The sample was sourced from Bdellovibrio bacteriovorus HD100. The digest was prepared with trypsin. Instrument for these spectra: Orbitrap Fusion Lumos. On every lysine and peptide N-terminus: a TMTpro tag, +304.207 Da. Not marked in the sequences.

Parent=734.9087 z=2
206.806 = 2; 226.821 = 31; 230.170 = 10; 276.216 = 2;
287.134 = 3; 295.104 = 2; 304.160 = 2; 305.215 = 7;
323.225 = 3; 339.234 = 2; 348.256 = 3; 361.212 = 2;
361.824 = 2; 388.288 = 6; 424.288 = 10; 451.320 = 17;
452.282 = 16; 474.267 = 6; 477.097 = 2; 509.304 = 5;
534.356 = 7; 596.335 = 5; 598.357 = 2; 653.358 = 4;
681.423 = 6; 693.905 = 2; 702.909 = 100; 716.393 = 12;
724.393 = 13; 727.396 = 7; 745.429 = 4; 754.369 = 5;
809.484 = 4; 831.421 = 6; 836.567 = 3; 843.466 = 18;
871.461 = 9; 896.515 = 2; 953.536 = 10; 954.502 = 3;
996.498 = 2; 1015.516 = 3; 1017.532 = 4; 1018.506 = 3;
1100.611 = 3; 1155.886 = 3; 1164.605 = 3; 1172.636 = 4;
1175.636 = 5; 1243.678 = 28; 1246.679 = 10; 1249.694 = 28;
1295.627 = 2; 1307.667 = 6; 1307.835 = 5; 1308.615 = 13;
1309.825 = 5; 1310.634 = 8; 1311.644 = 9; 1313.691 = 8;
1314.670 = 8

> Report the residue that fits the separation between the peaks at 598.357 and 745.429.
With a residue mass of 147.068, phenylalanine (F) matches the gap of 147.072.

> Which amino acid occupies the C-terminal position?
Lysine, i.e. K.

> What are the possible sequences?
FGSGAFM[Oxidation]K 0.99

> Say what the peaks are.
| m/z | ion |
|---|---|
| 451.320 | y1 |
| 598.357 | y2 |
| 745.429 | y3 |
| 1017.532 | y7 |
| 452.282 | b1 |
| 509.304 | b2 |
| 596.335 | b3 |
| 653.358 | b4 |
| 724.393 | b5 |
| 871.461 | b6 |
| 1018.506 | b7 |
| 534.356 | y2-CH4SO |
| 681.423 | y3-CH4SO |
| 809.484 | y5-CH4SO |
| 896.515 | y6-CH4SO |
| 953.536 | y7-CH4SO |
| 954.502 | b7-CH4SO |
| 424.288 | a1 |
| 843.466 | a6 |
| 702.909 | prec-CH4SO²⁺ |
| 305.215 | whole tag |